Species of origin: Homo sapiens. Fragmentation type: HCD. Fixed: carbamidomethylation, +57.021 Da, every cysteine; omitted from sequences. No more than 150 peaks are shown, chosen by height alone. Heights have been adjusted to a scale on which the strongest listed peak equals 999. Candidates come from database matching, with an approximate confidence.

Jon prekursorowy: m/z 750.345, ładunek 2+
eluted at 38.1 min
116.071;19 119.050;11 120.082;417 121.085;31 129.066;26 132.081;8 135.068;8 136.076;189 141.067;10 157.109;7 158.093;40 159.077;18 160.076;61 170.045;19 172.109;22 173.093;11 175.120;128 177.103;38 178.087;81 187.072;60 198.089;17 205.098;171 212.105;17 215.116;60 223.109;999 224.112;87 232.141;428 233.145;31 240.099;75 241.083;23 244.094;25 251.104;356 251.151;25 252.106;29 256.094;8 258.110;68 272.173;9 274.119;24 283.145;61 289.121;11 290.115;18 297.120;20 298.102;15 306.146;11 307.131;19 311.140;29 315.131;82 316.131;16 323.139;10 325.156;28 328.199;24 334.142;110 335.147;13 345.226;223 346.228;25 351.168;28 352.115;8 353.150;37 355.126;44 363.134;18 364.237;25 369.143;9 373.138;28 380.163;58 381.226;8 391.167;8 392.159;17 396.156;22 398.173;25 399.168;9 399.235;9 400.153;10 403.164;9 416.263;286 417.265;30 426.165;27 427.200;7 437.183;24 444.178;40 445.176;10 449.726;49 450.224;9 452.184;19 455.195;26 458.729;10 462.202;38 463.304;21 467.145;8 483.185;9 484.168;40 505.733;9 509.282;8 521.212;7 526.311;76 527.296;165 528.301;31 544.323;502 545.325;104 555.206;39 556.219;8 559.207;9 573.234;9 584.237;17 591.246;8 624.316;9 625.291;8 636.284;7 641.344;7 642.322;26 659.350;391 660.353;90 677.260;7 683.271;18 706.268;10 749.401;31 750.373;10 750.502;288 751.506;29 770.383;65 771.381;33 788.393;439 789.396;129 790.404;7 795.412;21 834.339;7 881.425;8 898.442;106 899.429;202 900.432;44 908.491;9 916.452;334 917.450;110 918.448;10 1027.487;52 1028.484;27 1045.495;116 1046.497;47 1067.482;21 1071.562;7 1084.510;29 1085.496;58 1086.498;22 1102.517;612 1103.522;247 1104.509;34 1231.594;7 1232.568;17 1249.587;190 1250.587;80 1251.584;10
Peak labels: 175.120 -> y1 +R; 232.141 -> y2 +G; 345.226 -> y3 +L; 416.263 -> y4 +A; 544.323 -> y5 +Q; 659.350 -> y6 +D; 788.393 -> y7 +E; 916.452 -> y8 +Q; 458.729 -> y8++; 1045.495 -> y9 +E; 1102.517 -> y10 +G; 1249.587 -> y11 +F; 625.291 -> y11++; 251.104 -> b2 +SY; 398.173 -> b3 +F; 455.195 -> b4 +G; 584.237 -> b5 +E; 157.109 -> y1-H2O; 158.093 -> y1-NH3; 215.116 -> y2-NH3; 328.199 -> y3-NH3; 399.235 -> y4-NH3; 527.296 -> y5-NH3; 641.344 -> y6-H2O; 642.322 -> y6-NH3; 770.383 -> y7-H2O; 898.442 -> y8-H2O; 899.429 -> y8-NH3; 449.726 -> y8-H2O++; 1027.487 -> y9-H2O; 1084.510 -> y10-H2O; 1085.496 -> y10-NH3; 1232.568 -> y11-NH3; 380.163 -> b3-H2O; 437.183 -> b4-H2O; 223.109 -> a2; 427.200 -> a4; 159.077 -> internal GE-CO; 177.103 -> internal FG-CO; 187.072 -> internal GE; 205.098 -> internal FG; 240.099 -> internal EQ-H2O; 244.094 -> internal DQ; 258.110 -> internal EQ; 283.145 -> internal YF-CO; 297.120 -> internal GEQ-H2O; 311.140 -> internal YF; 315.131 -> internal GEQ; 316.131 -> internal FGE-H2O; 334.142 -> internal FGE; 355.126 -> internal QED-H2O; 373.138 -> internal QED; 462.202 -> internal FGEQ; 120.082 -> F immonium; 136.076 -> Y immonium; 121.085 -> F immonium 13C; 224.112 -> a2 13C; 233.145 -> y2 13C; 252.106 -> b2 13C; 335.147 -> internal FGE 13C; 346.228 -> y3 13C; 417.265 -> y4 13C; 450.224 -> y8-H2O++ 13C; 528.301 -> y5-NH3 13C; 545.325 -> y5 13C; 660.353 -> y6 13C; 771.381 -> y7-H2O 13C; 789.396 -> y7 13C; 790.404 -> y7 13C2; 900.432 -> y8-NH3 13C; 917.450 -> y8 13C; 918.448 -> y8 13C2; 1028.484 -> y9-H2O 13C; 1046.497 -> y9 13C; 1086.498 -> y10-NH3 13C; 1103.522 -> y10 13C; 1250.587 -> y11 13C; 1251.584 -> y11 13C2
Best match: SYFGEQEDQALGR
Confidence: secure, 99%
Mods: none
From protein: Protein-arginine deiminase type-1 (PADI1, Q9ULC6)
Residues: 95-107
Neutral mass: 1498.675 Da